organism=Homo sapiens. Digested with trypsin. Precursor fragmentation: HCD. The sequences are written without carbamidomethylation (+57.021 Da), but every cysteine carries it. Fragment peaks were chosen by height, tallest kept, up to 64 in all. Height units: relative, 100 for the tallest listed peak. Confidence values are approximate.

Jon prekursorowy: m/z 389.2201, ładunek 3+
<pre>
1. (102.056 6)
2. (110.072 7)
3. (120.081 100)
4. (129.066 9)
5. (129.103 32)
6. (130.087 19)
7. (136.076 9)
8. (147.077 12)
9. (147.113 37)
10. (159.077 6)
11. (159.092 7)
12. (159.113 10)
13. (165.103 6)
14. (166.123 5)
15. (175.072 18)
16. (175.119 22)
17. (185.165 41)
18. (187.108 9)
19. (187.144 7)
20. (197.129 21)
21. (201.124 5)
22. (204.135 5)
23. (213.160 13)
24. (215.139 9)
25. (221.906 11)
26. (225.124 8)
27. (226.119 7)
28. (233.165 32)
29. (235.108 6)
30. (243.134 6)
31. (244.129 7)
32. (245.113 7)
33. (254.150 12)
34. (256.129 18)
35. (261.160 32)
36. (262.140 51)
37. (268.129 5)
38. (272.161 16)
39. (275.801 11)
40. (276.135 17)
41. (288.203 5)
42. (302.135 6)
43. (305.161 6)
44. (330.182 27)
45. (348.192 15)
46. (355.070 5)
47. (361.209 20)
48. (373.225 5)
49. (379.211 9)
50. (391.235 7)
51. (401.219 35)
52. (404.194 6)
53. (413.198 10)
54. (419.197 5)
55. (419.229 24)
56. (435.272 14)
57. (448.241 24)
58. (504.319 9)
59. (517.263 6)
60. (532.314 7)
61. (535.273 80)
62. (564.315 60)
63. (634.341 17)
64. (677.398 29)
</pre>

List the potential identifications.
FLSAIVSSVDK
How sure: high, 99%
Alternative assignments: -

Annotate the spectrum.
- Imm-F, 120.08
- y5, 535.27
- y2, 262.14
- int(IV-CO), 185.17
- y1, 147.11
- b4-H2O, 401.22
- a2, 233.17
- b2, 261.16
- y1-H2O, 129.10
- b3-H2O, 330.18
- y4, 448.24
- b4, 419.23
- y3, 361.21
- y1-NH3, 130.09
- int(SS), 175.07
- y6, 634.34
- int(LSA), 272.16
- b3, 348.19
- int(IV), 213.16
- int(LSA-H2O), 254.15
- int(SS-CO), 147.08
- int(VS-CO), 159.11
- a5, 504.32
- int(VS), 187.11
- y2-H2O, 244.13
- b5, 532.31
- y2-NH3, 245.11
- a4, 391.24
- int(SVD), 302.14
- y5-H2O, 517.26
- int(SA), 159.08
- int(LS), 201.12

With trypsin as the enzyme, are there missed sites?
No.

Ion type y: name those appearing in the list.
y1, y2, y3, y4, y5 and y6.

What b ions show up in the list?
b2, b3, b4 and b5.